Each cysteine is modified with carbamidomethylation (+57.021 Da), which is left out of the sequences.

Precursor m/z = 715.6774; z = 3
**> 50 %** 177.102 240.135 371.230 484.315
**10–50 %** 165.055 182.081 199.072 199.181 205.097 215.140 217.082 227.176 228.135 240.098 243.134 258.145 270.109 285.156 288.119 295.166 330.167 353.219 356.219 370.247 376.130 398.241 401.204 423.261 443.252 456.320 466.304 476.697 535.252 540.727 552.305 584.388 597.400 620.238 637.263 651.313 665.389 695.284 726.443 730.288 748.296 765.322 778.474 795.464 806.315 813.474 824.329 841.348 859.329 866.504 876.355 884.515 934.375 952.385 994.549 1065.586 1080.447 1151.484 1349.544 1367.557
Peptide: GFSKDCEQQASEIIEKLY - 99%
Modifications: only the fixed ones
Molecular formula: C93H145N23O33S
Calculated monoisotopic mass: 2144.0096 Da
Matched intensity: 54%
Backbone bonds with an ion: 13 of 17
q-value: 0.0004
Source protein: Succinate--CoA ligase [ADP-forming] subunit beta, mitochondrial (suca-1, P53588)
Location: 198-215
Neutral mass: 2144.010 Da
Marked peaks:
m/z 177.102: a2
m/z 182.081: y1
m/z 205.097: b2
m/z 270.109: int(ASE-H2O)
m/z 288.119: int(ASE)
m/z 295.166: y2
m/z 330.167: int(SEI)
m/z 353.219: int(IEK-H2O)
m/z 356.219: int(EII)
m/z 371.230: int(IEK)
m/z 401.204: int(ASEI)
m/z 423.261: y3
m/z 443.252: int(SEII)
m/z 476.697: b8++
m/z 484.315: int(IIEK)
m/z 535.252: b5
m/z 540.727: b9++
m/z 552.305: y4
m/z 665.389: y5
m/z 695.284: b6
m/z 778.474: y6
m/z 806.315: b7-H2O
m/z 824.329: b7
m/z 934.375: b8-H2O
m/z 952.385: b8
m/z 994.549: y8
m/z 1065.586: y9
m/z 1080.447: b9
m/z 1151.484: b10
m/z 1349.544: b12-H2O
m/z 1367.557: b12

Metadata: Organism: Caenorhabditis elegans. Conditions of this sample: strain: syp-4::ha(ie29); gfp::cosa-1(meIs8); genotype: HA-tagged SYP-4, GFP-tagged COSA-1; material: meiotic nuclei from germline; time: young adult (48 hours after L1); medium: peptone-enriched nematode growth medium with E. coli OP50; treatment: bait: anti-HA antibody (SYP-4::HA); extract: anti-HA immunoprecipitation, in-gel digestion. Protease: chymotrypsin.